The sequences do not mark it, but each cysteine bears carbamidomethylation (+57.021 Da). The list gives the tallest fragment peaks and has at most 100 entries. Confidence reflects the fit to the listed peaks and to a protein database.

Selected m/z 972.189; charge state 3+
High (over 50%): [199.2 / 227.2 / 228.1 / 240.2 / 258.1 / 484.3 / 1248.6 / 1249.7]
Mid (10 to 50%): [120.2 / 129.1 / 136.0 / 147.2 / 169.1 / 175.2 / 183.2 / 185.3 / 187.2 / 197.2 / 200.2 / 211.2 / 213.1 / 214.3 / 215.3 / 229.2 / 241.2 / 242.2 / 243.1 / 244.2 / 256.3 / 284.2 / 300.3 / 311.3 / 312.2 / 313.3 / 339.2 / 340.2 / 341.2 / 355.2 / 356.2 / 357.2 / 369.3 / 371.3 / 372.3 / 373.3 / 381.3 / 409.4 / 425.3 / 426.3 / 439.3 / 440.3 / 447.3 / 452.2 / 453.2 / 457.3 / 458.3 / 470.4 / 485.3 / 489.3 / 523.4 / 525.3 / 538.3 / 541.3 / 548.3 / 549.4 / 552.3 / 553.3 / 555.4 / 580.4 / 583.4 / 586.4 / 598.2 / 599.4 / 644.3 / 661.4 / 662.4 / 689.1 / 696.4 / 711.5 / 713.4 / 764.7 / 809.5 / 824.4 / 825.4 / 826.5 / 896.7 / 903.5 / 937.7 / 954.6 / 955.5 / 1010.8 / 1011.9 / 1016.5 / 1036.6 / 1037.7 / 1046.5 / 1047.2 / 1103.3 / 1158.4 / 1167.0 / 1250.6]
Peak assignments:
m/z 175.2: y1 +R
m/z 447.3: y5
m/z 548.3: y6 +T
m/z 661.4: y7 +L
m/z 824.4: y8 +Y
m/z 1036.6: y10 +VI
m/z 1248.6: y12 +PD
m/z 689.1: y13^2+ +K
m/z 1010.8: y19^2+
m/z 227.2: b2 +IL
m/z 356.2: b3 +E
m/z 484.3: b4 +Q
m/z 583.4: b5 +V
m/z 711.5: b6 +Q
m/z 644.3: y7-17
m/z 696.4: b13-18^2+
m/z 199.2: a2
m/z 555.4: a5
m/z 1046.5: y20^2+ or b19^2+
m/z 136.0: imm(Y)
m/z 485.3: b4 iso1
m/z 662.4: y7 iso1
m/z 825.4: y8 iso1
m/z 1249.7: y12 iso1
Candidate peptides:
1. ILEQVQLALDSAQEKPDVIYLTGGSAR | 0.99
Modified residues: none
Formula: C128H212N34O43
Matched intensity: 32%
Backbone bonds with an ion: 14 of 26
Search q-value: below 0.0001
Residues whose order the peaks leave open: L7-A8, L9-E14, P16-D17, V18-I19, G23-A26

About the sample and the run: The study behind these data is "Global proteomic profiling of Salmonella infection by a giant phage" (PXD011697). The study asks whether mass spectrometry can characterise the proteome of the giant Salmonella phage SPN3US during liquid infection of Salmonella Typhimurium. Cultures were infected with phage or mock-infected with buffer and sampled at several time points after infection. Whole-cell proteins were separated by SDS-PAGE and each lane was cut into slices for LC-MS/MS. Experimental condition: organism: Salmonella enterica serovar Typhimurium; material: cells; medium: M9CA medium with glucose. Proteins were subjected to digestion with trypsin. Source instrument: Orbitrap Fusion Lumos. Expect fragment mass errors of up to 0.5 m/z.